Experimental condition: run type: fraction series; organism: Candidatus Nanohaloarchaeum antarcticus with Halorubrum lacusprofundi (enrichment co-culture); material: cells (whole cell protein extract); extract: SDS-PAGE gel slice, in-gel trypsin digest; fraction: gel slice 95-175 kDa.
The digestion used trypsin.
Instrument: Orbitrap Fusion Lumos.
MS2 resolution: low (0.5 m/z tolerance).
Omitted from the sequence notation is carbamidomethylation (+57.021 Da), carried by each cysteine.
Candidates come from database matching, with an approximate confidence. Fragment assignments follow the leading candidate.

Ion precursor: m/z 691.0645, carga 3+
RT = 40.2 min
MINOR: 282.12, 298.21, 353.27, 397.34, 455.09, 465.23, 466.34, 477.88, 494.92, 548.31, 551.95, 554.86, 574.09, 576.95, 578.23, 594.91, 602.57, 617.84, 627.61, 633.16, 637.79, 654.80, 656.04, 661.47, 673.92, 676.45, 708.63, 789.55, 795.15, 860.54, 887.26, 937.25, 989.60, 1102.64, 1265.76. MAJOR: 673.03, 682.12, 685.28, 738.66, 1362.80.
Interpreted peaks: y5 (548.31); y6 +K (676.45); y8 +AL (860.54); y9 +E (989.60); y10 +I (1102.64); y10++ (551.95); y11 +Y (1265.76); y12 +P (1362.80); y12++ (682.12); y12+++ (455.09); y13++ +I (738.66); y14++ +L (795.15); y16++ +AI (887.26); y12-H2O++ (673.03); b3-NH3 (282.12); b4-NH3 (353.27); b5-NH3 (466.34); parent-H2O+++ (685.28)
Interpretation: QAVAILIPYIEALKSEGQK - 0.99
Elemental formula: C95H159N23O28
Calculated monoisotopic mass: 2070.1725 Da
Precursor mass error: -0.4 ppm
Intensity explained: 69%
Backbone bonds with an ion: 10 of 18
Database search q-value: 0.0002
Neutral mass: 2070.172 Da
Stretches of unproven order: Q1-V3, A4-I5, A12-L13, S15-K19